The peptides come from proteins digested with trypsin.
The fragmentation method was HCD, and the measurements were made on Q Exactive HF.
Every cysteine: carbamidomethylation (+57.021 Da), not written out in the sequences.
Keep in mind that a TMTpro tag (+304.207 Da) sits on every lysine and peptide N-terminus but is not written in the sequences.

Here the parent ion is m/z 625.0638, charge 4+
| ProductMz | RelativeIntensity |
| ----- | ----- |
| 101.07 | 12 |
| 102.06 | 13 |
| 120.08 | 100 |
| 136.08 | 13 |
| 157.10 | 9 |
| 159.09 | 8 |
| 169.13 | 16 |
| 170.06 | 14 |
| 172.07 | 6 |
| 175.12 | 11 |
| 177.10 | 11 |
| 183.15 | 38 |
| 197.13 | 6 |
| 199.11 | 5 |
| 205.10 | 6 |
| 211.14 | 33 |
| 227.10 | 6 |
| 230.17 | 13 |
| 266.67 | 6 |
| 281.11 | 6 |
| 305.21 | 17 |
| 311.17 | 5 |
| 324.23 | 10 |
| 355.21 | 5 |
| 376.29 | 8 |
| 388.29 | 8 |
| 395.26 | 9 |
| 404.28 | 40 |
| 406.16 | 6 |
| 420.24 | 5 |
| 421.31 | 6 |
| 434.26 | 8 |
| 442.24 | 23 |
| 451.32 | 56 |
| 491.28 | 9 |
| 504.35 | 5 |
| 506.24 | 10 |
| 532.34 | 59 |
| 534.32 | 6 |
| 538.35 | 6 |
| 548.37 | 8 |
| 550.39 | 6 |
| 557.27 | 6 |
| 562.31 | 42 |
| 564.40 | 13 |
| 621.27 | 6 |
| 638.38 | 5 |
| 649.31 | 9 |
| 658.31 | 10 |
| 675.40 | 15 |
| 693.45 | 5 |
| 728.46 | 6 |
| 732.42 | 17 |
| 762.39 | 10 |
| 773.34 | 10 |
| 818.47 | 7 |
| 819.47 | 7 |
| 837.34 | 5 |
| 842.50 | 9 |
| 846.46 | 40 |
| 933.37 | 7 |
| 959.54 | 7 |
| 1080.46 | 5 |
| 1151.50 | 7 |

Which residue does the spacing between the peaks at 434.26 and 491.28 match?
Difference 57.02, in line with glycine (G) (residue mass 57.02).

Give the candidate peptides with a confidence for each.
#1 EGALGNIPIIAFCDTDSPM(+15.99)R, very high

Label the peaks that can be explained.
102.06,Imm-E
120.08,Imm-F
175.12,y1
305.21,tag ion
324.23,IPI internal
355.21,y3-CH4SO
395.26,PIIA internal
434.26,b1
442.24,y4-CH4SO
491.28,b2
506.24,y4
534.32,a3
557.27,y5-CH4SO
562.31,b3
621.27,y5
658.31,y6-CH4SO
675.40,b4
732.42,b5
773.34,y7-CH4SO
818.47,a6
837.34,y7
846.46,b6
933.37,y8-CH4SO
959.54,b7

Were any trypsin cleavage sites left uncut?
None.